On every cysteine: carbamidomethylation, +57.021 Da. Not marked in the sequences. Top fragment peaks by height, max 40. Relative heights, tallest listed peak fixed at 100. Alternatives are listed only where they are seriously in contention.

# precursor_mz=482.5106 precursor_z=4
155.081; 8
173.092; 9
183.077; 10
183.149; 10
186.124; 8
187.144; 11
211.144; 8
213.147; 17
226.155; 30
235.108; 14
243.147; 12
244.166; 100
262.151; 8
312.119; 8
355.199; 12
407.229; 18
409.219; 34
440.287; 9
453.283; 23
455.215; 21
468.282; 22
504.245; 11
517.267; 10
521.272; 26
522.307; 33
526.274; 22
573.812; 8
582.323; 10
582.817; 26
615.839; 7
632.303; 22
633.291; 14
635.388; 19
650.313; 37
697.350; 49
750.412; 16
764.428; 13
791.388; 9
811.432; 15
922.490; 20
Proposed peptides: {"GGKPIEDPKELLENYPK": "99%"}
Calculated monoisotopic mass: 1926.0098 Da
Precursor mass error: +1.8 ppm
Order not shown by the fragments: G1-K3, P4-I5, P8-K9, P16-K17
Fragment ions: 244.166 [y2]; 407.229 [y3]; 521.272 [y4]; 650.313 [y5]; 615.839 [y10^2]; 243.147 [b3]; 453.283 [b5]; 582.323 [b6]; 697.350 [b7]; 922.490 [b9]; 526.274 [b10^2]; 582.817 [b11^2]; 226.155 [y2-H2O]; 504.245 [y4-NH3]; 632.303 [y5-H2O]; 633.291 [y5-NH3]; 517.267 [b10-H2O^2]; 573.812 [b11-H2O^2]; 183.149 [int. PI-CO]; 186.124 [int. GK]; 211.144 [int. PI]; 355.199 [int. PKE]; 455.215 [int. PIED]; 468.282 [int. KPIE]

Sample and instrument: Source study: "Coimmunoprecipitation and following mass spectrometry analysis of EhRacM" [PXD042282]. Source organism: Entamoeba histolytica HM-1:IMSS. Protease: trypsin. Run on Orbitrap Fusion Lumos.